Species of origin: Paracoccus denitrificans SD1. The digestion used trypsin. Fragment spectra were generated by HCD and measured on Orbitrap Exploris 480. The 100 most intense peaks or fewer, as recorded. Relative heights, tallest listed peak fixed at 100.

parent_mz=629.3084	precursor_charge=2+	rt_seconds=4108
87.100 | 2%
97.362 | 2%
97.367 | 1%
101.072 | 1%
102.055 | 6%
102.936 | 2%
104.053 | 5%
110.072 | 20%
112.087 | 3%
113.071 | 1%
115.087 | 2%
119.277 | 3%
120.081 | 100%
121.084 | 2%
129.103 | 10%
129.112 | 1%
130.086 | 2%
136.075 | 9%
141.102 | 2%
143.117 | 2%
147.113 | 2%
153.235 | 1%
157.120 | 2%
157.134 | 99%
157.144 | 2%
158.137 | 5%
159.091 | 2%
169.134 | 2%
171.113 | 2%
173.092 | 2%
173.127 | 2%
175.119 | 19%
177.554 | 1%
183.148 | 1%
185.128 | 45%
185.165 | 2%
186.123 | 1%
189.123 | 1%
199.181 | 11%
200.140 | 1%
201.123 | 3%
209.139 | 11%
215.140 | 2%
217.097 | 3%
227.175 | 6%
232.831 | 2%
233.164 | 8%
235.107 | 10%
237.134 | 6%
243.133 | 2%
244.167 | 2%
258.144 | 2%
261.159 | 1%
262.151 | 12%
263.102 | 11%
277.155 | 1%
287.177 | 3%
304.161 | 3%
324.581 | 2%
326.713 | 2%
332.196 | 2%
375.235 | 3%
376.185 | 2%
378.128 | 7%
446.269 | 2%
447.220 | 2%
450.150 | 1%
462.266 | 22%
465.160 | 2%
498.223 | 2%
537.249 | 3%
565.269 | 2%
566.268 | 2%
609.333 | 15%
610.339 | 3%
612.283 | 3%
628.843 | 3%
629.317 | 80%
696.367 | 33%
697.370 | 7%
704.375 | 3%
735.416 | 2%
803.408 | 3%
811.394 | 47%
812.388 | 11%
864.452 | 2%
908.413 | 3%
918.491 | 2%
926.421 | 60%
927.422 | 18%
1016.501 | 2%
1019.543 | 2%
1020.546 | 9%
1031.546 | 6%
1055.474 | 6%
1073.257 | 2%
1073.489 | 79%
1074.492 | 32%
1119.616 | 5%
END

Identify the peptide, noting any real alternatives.
ALFDDSFSISR
Estimated probability: 99%

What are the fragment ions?
ion	m/z
immonium R-NH3	112.087
immonium F	120.081
immonium F isotope	121.084
a2	157.134
a2 isotope	158.137
internal SI-CO	173.127
y1	175.119
b2	185.128
internal SI	201.123
internal SF-H2O	217.097
internal LF-CO	233.164
internal SF	235.107
internal LF	261.159
y2	262.151
internal FD	263.102
b3	332.196
y3	375.235
internal LFD	376.185
internal FDD	378.128
b4	447.220
y4	462.266
internal FDDS	465.160
y9++	537.249
y5	609.333
y5 isotope	610.339
y6	696.367
y6 isotope	697.370
y7	811.394
y8-H2O	908.413
y8	926.421
y8 isotope	927.422
y9-H2O	1055.474
y9	1073.489
y9 isotope	1074.492

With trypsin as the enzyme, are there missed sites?
Zero missed sites.

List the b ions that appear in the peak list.
b2, b3 and b4.

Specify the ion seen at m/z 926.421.
The ion observed at m/z 926.421 is y8. It represents the last 8 residues (DDSFSISR), charge 1+.